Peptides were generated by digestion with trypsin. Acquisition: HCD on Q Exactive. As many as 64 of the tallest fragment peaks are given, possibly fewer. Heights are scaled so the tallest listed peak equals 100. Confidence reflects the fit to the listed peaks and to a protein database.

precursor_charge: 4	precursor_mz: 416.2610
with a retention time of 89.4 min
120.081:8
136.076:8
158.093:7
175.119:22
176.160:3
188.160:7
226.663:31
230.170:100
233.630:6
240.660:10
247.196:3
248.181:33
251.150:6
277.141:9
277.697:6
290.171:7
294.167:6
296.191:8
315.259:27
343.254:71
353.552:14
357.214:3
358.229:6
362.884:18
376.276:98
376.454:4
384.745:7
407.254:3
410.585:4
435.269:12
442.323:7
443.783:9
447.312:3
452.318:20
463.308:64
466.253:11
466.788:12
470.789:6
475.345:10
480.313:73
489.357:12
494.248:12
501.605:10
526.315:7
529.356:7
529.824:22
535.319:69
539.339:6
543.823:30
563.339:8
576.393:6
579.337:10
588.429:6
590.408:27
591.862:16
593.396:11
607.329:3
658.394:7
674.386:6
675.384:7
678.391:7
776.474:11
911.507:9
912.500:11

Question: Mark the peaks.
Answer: 230.170 (cleaved tag), 376.276 (y1), 480.313 (b2), 343.254 (b1), 535.319 (y7(2+)), 463.308 (y2), 543.823 (b7(2+)), 315.259 (a1), 452.318 (a2), 362.884 (b7(3+)), 591.862 (y8(2+)), 466.788 (y6(2+)), 494.248 (HRAE internal), 435.269 (b5-NH3(2+)), 593.396 (b3), 776.474 (y5), 240.660 (b2(2+)), 443.783 (b5(2+)), 296.191 (b5(3+)), 526.315 (y7-H2O(2+)), 294.167 (HR internal), 576.393 (y3), 470.789 (b6-NH3(2+)), 251.150 (HI internal), 357.214 (y7(3+)), 407.254 (IHR internal)

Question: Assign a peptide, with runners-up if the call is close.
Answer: [TMT6plex]-LHIHRAEISK[TMT6plex] - firm